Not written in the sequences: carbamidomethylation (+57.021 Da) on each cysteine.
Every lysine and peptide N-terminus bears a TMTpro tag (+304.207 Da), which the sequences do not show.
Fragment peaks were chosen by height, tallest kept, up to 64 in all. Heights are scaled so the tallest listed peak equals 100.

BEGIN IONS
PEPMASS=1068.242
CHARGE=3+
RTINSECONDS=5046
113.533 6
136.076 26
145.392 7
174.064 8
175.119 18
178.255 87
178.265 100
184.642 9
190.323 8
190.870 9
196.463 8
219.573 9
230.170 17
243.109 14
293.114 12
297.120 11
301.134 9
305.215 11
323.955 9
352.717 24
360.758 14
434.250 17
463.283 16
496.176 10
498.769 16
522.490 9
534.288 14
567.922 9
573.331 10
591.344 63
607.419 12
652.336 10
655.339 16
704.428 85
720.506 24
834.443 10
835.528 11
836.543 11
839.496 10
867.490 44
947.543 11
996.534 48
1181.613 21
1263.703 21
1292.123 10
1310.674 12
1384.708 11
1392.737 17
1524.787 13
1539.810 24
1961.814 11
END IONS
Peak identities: {"y1 +R": 175.12, "y2 +K": 607.42, "y3 +L": 720.51, "y3++": 360.76, "y4 +D": 835.53, "y8": 1263.70, "y9 +E": 1392.74, "y10 +F": 1539.81, "y11++ +Q": 834.44, "b2 +GT": 463.28, "b3 +Q": 591.34, "b4 +L": 704.43, "b5 +Y": 867.49, "b6 +E": 996.53, "b8 +AN": 1181.61, "y5-NH3": 947.54, "b3-H2O": 573.33, "a5": 839.50, "internal-NQ": 243.11, "internal-YE": 293.11, "immonium Y": 136.08, "whole tag": 305.22}
Top hit: GTQLYEANQLLQFENNAEDLKR (confidence 99%)
Mods: only the fixed ones
Theoretical neutral mass: 3201.6915 Da
Share of listed intensity explained: 52%
Organism: Mus musculus
Neutral mass: 3201.704 Da
Order not fixed by the main ion series: G1-T2, A7-N8, Q9-L11, N15-E18

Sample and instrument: Species: Mus musculus. Experimental condition: material: heart. The proteins had been digested by trypsin. Precursors were fragmented using HCD; instrument: Orbitrap Fusion Lumos.